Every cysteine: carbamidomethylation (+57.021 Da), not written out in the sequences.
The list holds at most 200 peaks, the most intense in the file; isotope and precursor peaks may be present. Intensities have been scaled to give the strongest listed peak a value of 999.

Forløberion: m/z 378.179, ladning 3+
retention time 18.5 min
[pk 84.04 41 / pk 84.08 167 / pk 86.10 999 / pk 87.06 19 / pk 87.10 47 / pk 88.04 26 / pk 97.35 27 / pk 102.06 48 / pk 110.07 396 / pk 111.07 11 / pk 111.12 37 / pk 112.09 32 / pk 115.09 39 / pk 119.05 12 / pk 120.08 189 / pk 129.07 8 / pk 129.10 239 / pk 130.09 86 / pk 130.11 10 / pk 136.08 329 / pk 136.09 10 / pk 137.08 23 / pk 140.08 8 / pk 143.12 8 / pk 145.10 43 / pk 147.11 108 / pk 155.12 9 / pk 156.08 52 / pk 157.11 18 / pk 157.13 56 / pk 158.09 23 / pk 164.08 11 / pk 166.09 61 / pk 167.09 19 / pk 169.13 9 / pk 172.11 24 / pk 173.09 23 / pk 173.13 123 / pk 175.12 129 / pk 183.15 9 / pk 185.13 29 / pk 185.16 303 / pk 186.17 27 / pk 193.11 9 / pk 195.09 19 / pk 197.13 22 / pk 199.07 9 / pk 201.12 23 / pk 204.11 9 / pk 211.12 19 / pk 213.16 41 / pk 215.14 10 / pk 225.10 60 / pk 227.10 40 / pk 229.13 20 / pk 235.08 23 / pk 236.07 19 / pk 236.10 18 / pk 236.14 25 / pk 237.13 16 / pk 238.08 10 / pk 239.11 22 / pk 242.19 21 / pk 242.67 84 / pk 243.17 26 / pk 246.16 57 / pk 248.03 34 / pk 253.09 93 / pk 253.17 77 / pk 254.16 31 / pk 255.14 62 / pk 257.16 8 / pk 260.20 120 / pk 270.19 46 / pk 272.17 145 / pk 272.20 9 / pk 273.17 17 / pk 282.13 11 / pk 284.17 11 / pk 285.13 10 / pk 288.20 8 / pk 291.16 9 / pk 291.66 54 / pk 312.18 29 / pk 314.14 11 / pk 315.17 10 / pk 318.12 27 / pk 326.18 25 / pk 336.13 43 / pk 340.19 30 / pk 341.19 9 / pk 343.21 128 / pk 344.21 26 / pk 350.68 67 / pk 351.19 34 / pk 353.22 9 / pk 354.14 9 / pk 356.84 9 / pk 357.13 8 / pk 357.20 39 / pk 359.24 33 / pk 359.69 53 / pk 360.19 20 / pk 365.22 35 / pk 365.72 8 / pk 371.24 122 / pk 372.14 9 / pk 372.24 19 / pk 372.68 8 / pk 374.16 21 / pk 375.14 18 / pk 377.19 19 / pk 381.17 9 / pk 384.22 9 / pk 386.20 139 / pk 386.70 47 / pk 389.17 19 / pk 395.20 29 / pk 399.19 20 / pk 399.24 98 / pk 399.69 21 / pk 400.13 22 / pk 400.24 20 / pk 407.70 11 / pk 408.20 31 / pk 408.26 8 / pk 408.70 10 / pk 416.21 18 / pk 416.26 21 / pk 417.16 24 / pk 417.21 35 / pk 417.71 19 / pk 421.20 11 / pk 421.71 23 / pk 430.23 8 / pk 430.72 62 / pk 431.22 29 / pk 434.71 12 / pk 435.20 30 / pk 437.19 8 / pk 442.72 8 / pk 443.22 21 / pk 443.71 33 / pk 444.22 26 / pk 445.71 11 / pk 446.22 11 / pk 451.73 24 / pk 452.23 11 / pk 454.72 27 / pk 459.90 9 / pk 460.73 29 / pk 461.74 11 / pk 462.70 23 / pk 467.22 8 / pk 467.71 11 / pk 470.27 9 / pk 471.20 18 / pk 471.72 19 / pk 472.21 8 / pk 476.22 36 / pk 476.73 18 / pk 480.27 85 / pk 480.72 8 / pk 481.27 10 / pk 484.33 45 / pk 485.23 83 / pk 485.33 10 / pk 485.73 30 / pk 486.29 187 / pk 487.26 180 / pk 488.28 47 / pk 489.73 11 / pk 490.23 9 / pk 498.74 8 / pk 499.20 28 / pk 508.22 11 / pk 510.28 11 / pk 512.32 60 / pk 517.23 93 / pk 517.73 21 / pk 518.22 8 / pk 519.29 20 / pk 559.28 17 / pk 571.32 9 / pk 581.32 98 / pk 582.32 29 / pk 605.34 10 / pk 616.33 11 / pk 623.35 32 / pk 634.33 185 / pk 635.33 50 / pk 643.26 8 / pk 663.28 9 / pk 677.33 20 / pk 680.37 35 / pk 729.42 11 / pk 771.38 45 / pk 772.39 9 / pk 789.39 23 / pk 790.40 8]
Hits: {"VM(+15.99)DHFTNPR": "99%"}
Modifications: oxidation on M2
Molecular formula: C48H73N15O15S
Share of listed intensity explained: 25%
Bonds covered: 8 of 8
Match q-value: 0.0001
Neutral mass: 1131.515 Da
Residues whose order the peaks leave open: none
Interpreted peaks:
ion	m/z
immonium N	87.06
immonium D	88.04
immonium H	110.07
immonium H iso1	111.07
immonium R-17	112.09
immonium F	120.08
y(1)-18	157.11
y(1)-17	158.09
y(1)	175.12
y(2)-18	254.16
y(2)-17	255.14
y(2)	272.17
y(2) iso1	273.17
b(6)^2	374.16
y(6)^2	386.20
y(6)^2 iso1	386.70
int(M(+15.99)DH)	400.13
y(7)-18^2	434.71
y(7)-17^2	435.20
y(7)^2	443.71
y(7)^2 iso1	444.22
b(8)-17^2	471.20
y(8)-64^2	485.23
y(8)-64^2 iso1	485.73
y(4)	487.26
b(4)	499.20
y(8)-18^2	508.22
y(8)^2	517.23
y(8)^2 iso1	517.73
y(5)-18	616.33
y(5)	634.33
y(5) iso1	635.33
y(6)	771.38
y(6) iso1	772.39

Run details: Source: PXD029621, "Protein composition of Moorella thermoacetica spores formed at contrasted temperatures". organism=Moorella thermoacetica ATCC 39073. The study asks how sporulation temperature affects the structure and protein composition of Moorella thermoacetica spores. Spores were produced at the optimal (55 °C) or low-limit (45 °C) temperature, and total spore protein extracts were compared by label-free shotgun proteomics on three biological replicates per temperature. Conditions of this sample: strain: ATCC 39073; material: spores; treatment: sporulation at 55 °C; medium: meat liver agar; extract: total spore protein extract. The protease here was trypsin. Instrument = Exactive Plus; fragmentation = HCD.